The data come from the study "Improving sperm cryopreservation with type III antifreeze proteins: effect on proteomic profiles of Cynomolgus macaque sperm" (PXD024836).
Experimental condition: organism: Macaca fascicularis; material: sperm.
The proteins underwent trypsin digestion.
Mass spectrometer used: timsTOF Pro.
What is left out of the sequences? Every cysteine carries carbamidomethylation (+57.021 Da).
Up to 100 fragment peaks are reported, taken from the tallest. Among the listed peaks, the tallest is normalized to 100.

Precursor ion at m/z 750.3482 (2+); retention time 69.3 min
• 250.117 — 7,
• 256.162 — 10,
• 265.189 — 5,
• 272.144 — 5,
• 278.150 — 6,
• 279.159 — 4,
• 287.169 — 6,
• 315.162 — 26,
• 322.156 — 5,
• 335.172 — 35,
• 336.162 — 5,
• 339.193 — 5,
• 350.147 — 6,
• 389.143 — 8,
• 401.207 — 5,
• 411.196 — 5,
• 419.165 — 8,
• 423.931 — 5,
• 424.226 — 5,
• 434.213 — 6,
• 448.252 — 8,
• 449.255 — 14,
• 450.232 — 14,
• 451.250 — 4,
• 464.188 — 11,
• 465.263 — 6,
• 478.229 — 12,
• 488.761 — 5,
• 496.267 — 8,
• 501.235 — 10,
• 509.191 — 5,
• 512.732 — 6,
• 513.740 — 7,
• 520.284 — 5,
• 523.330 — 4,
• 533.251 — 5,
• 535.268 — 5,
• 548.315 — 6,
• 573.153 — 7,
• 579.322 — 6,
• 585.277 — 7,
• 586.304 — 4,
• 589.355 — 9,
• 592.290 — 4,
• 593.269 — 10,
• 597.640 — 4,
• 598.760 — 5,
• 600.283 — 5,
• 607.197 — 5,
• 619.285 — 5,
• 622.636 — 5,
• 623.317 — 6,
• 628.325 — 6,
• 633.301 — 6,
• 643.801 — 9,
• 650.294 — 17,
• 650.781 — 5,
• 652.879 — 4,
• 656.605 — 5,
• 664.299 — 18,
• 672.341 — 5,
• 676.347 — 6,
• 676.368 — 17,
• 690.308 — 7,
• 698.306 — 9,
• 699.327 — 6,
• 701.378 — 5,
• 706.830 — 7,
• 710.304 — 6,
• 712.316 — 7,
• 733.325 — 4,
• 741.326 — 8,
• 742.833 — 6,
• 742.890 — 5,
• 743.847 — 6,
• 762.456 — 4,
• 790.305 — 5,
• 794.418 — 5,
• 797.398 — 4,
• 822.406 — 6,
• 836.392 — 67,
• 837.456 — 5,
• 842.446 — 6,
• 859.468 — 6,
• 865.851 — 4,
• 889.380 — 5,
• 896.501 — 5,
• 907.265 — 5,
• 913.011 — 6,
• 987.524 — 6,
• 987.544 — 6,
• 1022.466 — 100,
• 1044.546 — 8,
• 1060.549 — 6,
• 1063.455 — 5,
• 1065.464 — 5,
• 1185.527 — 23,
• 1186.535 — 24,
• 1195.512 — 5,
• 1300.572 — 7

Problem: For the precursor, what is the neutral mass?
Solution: The expression (m/z − 1.00728) × 2 evaluates to 1498.682 Da.

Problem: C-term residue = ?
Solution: Lysine, symbol K.

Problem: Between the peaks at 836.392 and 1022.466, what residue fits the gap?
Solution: The gap comes to 186.074. The residue that fits is tryptophan (W), residue mass 186.079.

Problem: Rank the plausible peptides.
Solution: SLNYWCDLLGMK
P(correct): 0.99

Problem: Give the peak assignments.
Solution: y8 = 1022.466 | y7 = 836.392 | y3 = 335.172 | b3 = 315.162 | y9 M+1 = 1186.535 | y9 = 1185.527 | b5 = 664.299 | y10^2 = 650.294 | y6 = 676.368 | a4 = 450.232 | b4 = 478.229 | internal NYW = 464.188 | y9^2 = 593.269 | y11-17^2 = 698.306 | internal CDL = 389.143 | y4 = 448.252 | y11^2 = 706.830 | a3 = 287.169 | y2 = 278.150

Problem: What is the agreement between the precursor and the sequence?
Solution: By calculation the m/z is 750.3547, which means an error of -8.7 ppm.

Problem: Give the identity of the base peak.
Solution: Peak at m/z 1022.466, assigned y8: the last 8 residues (WCDLLGMK), charge 1+.

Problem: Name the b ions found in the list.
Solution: b3, b4 and b5.

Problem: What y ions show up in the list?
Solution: y2, y3, y4, y6, y7, y8, y9, y10 and y11.